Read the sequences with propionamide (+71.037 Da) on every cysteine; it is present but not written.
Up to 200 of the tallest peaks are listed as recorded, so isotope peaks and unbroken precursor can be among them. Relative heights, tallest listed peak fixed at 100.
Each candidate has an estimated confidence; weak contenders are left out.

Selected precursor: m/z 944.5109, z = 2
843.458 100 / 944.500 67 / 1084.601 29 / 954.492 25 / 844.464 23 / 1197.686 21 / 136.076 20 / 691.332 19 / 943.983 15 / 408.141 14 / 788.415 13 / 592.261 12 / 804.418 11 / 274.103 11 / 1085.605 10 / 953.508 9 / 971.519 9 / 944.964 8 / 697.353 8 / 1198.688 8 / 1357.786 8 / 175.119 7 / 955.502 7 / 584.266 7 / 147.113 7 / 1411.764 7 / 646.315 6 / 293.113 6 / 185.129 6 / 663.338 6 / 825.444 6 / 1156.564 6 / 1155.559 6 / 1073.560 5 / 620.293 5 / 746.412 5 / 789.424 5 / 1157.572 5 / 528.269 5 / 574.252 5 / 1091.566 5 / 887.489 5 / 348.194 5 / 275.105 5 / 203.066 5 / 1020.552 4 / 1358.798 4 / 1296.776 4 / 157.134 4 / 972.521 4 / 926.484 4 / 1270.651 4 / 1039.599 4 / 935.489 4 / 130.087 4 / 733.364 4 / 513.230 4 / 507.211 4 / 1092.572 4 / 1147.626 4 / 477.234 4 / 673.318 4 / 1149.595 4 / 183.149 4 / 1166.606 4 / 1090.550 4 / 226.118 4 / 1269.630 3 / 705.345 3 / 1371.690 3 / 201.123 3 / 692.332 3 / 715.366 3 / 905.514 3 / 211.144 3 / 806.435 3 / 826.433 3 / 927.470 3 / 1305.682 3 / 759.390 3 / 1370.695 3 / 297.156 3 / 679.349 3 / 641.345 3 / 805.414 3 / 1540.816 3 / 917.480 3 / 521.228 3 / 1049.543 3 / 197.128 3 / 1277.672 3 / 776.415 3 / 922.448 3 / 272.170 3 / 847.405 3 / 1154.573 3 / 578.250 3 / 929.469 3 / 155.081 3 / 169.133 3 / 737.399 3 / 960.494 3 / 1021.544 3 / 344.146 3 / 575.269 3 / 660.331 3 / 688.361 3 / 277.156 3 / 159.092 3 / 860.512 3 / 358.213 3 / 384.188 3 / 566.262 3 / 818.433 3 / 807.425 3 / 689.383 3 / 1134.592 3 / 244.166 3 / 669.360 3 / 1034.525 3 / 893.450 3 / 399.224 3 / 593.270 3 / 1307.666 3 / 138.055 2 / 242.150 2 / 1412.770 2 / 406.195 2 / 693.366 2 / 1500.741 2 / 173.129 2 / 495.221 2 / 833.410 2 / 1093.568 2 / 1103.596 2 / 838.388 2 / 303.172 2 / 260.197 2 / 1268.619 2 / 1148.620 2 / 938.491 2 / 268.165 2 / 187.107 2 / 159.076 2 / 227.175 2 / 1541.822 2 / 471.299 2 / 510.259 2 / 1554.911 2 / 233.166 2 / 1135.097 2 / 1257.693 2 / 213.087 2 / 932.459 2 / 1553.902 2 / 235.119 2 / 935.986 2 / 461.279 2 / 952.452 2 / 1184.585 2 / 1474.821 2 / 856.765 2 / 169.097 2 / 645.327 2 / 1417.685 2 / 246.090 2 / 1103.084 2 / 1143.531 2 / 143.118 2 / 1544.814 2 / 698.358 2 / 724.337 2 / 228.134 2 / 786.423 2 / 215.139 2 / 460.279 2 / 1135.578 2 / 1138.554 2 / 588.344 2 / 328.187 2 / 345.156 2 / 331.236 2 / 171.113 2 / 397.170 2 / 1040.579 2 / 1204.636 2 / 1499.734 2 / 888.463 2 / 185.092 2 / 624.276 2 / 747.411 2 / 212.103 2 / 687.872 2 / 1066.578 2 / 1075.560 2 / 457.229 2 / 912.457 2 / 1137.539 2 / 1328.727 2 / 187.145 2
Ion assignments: y1 +K = 147.11 | y2 +L = 260.20 | y3 +A = 331.24 | y4 +E = 460.28 | y6 +TQ = 689.38 | y7 +G = 746.41 | y8 +P = 843.46 | y9 +Q = 971.52 | y10 +L = 1084.60 | y11 +I = 1197.69 | y13 +DV = 1411.76 | y14 +E = 1540.82 | b2 +AL = 185.13 | b3 +Y = 348.19 | b4 +E = 477.23 | b5 +D = 592.26 | b6 +V = 691.33 | b7 +I = 804.42 | y1-NH3 = 130.09 | y8-H2O = 825.44 | y8-NH3 = 826.43 | y9-H2O = 953.51 | y9-NH3 = 954.49 | y10-H2O = 1066.58 | b5-H2O = 574.25 | b6-H2O = 673.32 | a2 = 157.13 | a6 = 663.34 | a7 = 776.42 | int. PG = 155.08 | int. GT = 159.08 | int. QP = 226.12 | int. IL = 227.18 | int. LQ = 242.15 | int. YE-H2O = 275.11 | int. LY = 277.16 | int. YE = 293.11 | int. DVI = 328.19 | int. EDV = 344.15 | int. QPGT = 384.19 | int. LYE = 406.20 | int. YED = 408.14 | int. EDVI = 457.23 | int. YEDV = 507.21 | int. PGTQE = 513.23 | int. LYED = 521.23 | int. PGTQEA = 584.27 | imm Y = 136.08 | b5 isotope = 593.27 | b6 isotope = 692.33 | y7 isotope = 747.41 | b7 isotope = 805.41 | y8 isotope = 844.46 | y9-NH3 isotope = 955.50 | y9 isotope = 972.52 | y10 isotope = 1085.61 | y11 isotope = 1198.69 | y13 isotope = 1412.77 | y14 isotope = 1541.82
Best match: ALYEDVILQPGTQEALK [0.99]
Intensity explained: 48%; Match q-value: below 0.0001; From protein: E1A-binding protein p400 (EP400, Q96L91); Residues: 1334-1350; Taxon: Homo sapiens; Stretches of unproven order: A1-L2, T12-Q13

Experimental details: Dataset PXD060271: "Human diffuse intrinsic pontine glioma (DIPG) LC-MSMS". The sample derives from Homo sapiens. Digestion of the proteins employed trypsin. Instrument used: Q Exactive HF. Fragmentation used: HCD.